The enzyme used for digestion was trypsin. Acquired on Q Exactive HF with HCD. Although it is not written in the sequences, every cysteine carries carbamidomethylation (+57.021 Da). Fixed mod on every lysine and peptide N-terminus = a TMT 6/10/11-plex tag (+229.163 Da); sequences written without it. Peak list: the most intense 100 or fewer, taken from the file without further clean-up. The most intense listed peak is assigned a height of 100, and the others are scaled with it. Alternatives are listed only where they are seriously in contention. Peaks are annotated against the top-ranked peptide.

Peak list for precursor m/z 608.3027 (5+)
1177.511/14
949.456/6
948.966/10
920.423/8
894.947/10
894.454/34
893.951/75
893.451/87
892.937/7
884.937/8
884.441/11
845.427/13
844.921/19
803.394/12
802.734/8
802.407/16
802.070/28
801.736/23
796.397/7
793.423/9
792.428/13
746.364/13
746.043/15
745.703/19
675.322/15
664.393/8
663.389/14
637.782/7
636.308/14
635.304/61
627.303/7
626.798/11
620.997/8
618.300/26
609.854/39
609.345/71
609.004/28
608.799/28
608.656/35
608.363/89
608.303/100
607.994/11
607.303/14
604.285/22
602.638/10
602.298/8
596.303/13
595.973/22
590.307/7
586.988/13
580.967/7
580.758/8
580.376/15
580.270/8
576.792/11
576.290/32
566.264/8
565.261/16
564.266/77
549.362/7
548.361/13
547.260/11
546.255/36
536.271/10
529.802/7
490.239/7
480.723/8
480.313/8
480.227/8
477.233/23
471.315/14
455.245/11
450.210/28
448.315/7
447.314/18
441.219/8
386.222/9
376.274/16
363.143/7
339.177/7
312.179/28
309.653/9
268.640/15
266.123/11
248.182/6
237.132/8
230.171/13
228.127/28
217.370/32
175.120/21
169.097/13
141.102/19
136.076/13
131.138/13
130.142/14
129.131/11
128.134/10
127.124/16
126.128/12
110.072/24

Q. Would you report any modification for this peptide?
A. None to report.

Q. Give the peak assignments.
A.
ion	m/z
y1	175.12
y2	312.18
y3	441.22
y4	604.29
y5	675.32
y8	920.42
y10	1177.51
y12^2	796.40
y13^2	844.92
y14^2	893.45
y14^3	595.97
y18^3	745.70
y20^3	801.74
b2	477.23
b3	564.27
b4	635.30
b6	803.39
b10^2	626.80
b14^3	621.00
y14-H2O^2	884.44
y15-NH3^2	948.97
b3-H2O	546.26
a3	536.27
a4	607.30
precursor^5	608.30
internal AP-CO	141.10
internal AP	169.10
internal HQ	266.12
internal PSHQ	450.21
internal PAPSH	490.24
internal PSHQP	547.26
internal PAPSHQ	618.30
Imm-H	110.07
Imm-Y	136.08
cleaved tag	230.17
tag reporter	126.13
tag reporter	127.12
tag reporter	128.13
tag reporter	129.13
tag reporter	130.14
tag reporter	131.14
y14^3 iso1	596.30
b10^2 iso1	627.30
b4 iso1	636.31
y18^3 iso1	746.04
y20^3 iso1	802.07
y20^3 iso2	802.41
y20^3 iso3	802.73
y13^2 iso1	845.43
y14-H2O^2 iso1	884.94
y14^2 iso1	893.95
y14^2 iso2	894.45
y14^2 iso3	894.95

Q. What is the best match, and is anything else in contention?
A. SCSAPAPSHQPPGKPCSGTAYEHR
Assignment confidence: 0.99
Lower-ranked matches: none

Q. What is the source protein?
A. Complement factor properdin (Cfp, A0ABZ3NNK5), residues 247 to 270.

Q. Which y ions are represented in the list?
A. y1, y2, y3, y4, y5, y8, y10, y12, y13, y14, y18 and y20.

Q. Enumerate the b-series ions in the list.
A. b2, b3, b4, b6, b10 and b14.

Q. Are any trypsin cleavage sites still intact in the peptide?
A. No, none.